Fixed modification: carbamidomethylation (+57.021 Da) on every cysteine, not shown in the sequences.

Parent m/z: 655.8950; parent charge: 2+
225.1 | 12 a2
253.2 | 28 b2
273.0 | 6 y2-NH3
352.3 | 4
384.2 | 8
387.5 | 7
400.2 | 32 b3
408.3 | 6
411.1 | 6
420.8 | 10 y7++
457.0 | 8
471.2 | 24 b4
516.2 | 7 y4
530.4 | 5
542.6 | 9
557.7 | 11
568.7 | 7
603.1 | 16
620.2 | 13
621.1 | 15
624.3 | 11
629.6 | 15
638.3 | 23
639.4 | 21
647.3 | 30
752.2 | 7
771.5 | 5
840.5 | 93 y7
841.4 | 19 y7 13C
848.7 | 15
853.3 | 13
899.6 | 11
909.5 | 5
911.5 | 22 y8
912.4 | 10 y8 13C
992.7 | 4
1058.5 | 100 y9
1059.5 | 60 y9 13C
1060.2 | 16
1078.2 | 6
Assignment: [Delta:H(2)C(2)]-LLFAPNLLLDR (confidence 0.80)
Neutral mass: 1309.775 Da

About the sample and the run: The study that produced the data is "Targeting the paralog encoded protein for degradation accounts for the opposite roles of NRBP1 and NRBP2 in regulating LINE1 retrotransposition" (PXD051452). Taxonomy: Homo sapiens. enzyme=trypsin. Fragment masses are of low resolution, good to about 0.5 m/z.